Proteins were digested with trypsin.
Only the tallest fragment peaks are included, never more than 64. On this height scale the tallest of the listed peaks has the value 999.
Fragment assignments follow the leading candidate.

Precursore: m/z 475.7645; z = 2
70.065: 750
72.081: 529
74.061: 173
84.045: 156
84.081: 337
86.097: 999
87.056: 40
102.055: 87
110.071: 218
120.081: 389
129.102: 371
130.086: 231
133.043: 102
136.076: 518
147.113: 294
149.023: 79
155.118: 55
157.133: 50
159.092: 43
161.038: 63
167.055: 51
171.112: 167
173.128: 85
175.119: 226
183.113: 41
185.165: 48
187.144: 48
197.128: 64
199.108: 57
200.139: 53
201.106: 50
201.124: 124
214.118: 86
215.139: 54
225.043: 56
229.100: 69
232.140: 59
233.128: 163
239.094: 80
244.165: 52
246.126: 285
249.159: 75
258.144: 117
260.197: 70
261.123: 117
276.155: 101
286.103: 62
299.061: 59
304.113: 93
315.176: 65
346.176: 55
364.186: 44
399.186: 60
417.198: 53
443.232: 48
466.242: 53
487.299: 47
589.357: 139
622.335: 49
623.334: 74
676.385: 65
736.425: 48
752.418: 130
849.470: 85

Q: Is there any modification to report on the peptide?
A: No.

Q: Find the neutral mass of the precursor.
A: Neutral mass: 949.514 Da; formula: (m/z − 1.00728) × 2.

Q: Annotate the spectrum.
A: 147.113 y(1); 276.155 y(2); 589.357 y(5); 752.418 y(6); 849.470 y(7); 199.108 b(2); 129.102 y(1)-H2O; 130.086 y(1)-NH3; 258.144 y(2)-H2O; 74.061 a(1); 171.112 a(2); 173.128 internal IS-CO; 183.113 internal IS-H2O; 201.124 internal IS; 233.128 internal PY-CO; 261.123 internal PY; 346.176 internal YIS-H2O; 364.186 internal YIS; 70.065 imm(P); 84.045 imm(E-H2O); 84.081 imm(K-NH3); 86.097 imm(L/I); 102.055 imm(E); 136.076 imm(Y)

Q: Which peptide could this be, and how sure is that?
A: TPYISIEK
Conf.: 99%

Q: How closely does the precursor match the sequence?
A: The calculated m/z is 475.7633, so the error is +2.5 ppm.

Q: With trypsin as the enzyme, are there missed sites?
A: None present.

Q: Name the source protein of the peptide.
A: Hepatopoietin-A (A0A3Q0KP79), residues 352 to 359.

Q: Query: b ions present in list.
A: b2.